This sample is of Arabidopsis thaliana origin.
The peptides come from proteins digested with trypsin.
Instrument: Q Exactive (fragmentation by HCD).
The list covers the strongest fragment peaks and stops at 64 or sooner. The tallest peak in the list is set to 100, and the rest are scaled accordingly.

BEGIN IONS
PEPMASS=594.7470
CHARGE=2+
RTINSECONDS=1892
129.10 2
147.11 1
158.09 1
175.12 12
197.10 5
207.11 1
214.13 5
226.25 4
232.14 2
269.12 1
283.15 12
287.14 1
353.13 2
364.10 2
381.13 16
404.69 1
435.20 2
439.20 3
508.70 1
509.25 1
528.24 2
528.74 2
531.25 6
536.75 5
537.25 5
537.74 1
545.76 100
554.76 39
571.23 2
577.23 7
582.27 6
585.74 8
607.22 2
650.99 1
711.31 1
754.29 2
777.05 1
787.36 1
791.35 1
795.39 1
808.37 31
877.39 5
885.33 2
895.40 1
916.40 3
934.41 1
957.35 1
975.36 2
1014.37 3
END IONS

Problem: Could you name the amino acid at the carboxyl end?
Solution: Arginine, symbol R.

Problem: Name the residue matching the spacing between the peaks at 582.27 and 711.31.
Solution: A gap of 129.04 fits glutamate (E), residue mass 129.04.

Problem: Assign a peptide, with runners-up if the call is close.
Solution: GRS[Phospho]PEFMER (confidence 0.99)

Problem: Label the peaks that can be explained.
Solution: 158.09 [y1-NH3], 175.12 [y1], 197.10 [b2-NH3], 214.13 [b2], 283.15 [b3-H3PO4], 287.14 [y2-NH3], 353.13 [a3], 364.10 [b3-NH3], 381.13 [b3], 404.69 [y6++], 435.20 [y3], 439.20 [y7-H3PO4++], 509.25 [b5-H3PO4], 545.76 [precursor-H3PO4++], 582.27 [y4], 585.74 [precursor-H2O++], 607.22 [b5], 711.31 [y5], 754.29 [b6], 787.36 [b7-H3PO4], 791.35 [y6-NH3], 808.37 [y6], 877.39 [y7-H3PO4], 885.33 [b7], 916.40 [b8-H3PO4], 957.35 [y7-H2O], 975.36 [y7], 1014.37 [b8]

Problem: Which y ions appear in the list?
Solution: y1, y3, y4, y5, y6 and y7.

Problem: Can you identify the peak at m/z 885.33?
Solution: The peak at m/z 885.33 comes from b7, that is, the first 7 residues (GRSPEFM), charge 1+.

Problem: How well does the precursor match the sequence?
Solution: The theoretical value, m/z 594.7470, yields a relative error of 0.0 ppm.

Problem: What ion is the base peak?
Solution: Ion precursor-H3PO4++ is the peak at m/z 545.76: the whole peptide after loss of phosphoric acid.